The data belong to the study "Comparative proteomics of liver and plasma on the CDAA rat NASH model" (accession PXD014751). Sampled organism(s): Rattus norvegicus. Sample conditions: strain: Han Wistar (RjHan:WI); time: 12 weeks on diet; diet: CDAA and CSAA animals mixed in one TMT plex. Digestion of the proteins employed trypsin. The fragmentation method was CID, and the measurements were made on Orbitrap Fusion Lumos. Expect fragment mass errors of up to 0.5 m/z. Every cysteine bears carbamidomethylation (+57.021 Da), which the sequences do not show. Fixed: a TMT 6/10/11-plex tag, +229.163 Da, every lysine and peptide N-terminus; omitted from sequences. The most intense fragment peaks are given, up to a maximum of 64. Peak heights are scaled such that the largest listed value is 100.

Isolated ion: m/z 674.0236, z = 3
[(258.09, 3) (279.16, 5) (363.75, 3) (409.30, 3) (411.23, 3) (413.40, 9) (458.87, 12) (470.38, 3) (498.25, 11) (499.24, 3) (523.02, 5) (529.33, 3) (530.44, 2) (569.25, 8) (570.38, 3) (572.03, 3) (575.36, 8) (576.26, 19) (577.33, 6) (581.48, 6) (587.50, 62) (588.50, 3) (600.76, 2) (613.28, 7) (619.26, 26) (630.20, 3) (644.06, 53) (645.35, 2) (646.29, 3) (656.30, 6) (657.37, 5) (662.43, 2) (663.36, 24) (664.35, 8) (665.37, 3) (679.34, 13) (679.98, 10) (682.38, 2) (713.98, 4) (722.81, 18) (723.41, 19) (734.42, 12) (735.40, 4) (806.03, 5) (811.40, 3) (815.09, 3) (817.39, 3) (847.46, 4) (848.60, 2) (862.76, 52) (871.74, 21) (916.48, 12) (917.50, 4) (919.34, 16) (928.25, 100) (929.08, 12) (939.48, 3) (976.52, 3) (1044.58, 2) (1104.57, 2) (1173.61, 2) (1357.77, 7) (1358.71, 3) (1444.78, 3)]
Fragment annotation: y2 +LF 279.16 | y5 +PSL 576.26 | y6 +S 663.36 | y7 +A 734.42 | y8 +L 847.46 | y9 +E 976.52 | y10 +Q 1104.57 | b3 +EAV 529.33 | b5 +QC 817.39 | b6 +V 916.48 | b6++ 458.87 | b7 +Q 1044.58 | b8 +E 1173.61 | b8++ 587.50 | b9++ +L 644.06 | b10 +A 1357.77 | b10++ 679.34 | b11 +S 1444.78 | b11++ 722.81 | b13++ +PS 815.09 | b14++ +L 871.74 | b15++ +L 928.25 | y6-H2O 645.35 | b11-H2O++ 713.98 | b13-H2O++ 806.03 | b14-H2O++ 862.76 | y5 13C 577.33 | y6 13C 664.35 | y7 13C 735.40 | y8 13C 848.60 | b6 13C 917.50 | b10 13C 1358.71
Potential peptides:
1. EAVQCVQELASPSLLF [90%]
Molecular formula: C87[13C]4H147N20[15N]O28S
Calculated mass: 2019.0550 Da
Mass error: -3.0 ppm
Share of listed intensity explained: 71%
Bonds covered: 11 of 15
Neutral mass: 2019.049 Da
Order not fixed by the main ion series: E1-V3, Q4-C5, P12-S13